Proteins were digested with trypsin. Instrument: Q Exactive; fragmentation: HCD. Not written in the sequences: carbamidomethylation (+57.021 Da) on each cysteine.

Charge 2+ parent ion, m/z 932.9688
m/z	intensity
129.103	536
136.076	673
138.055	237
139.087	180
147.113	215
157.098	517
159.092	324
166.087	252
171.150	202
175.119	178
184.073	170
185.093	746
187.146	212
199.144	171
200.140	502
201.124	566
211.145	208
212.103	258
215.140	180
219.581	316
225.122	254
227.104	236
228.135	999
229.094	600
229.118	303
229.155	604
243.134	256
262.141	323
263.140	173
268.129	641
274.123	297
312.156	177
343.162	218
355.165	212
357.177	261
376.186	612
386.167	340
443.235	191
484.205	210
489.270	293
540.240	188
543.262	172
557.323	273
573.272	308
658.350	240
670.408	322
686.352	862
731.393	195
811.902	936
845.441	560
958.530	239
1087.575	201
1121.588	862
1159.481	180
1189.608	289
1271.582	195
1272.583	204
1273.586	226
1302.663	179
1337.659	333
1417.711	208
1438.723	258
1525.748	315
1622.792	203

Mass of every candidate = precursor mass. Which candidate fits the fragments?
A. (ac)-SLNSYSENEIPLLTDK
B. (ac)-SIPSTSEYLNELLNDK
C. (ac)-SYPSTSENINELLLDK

B, i.e. (ac)-SIPSTSEYLNELLNDK. Counting the matched b and y ions gives 6 for A, 14 for B and 2 for C.

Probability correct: 99%
Marked peaks: 147.113 (y1); 262.141 (y2); 376.186 (y3); 489.270 (y4); 731.393 (y6); 845.441 (y7); 958.530 (y8); 1121.588 (y9); 1337.659 (y11); 1438.723 (y12); 1525.748 (y13); 1622.792 (y14); 811.902 (y14^2); 243.134 (b2); 129.103 (y1-H2O); 225.122 (b2-H2O); 215.140 (a2); 343.162 (LND internal); 357.177 (LNE internal); 136.076 (imm Y)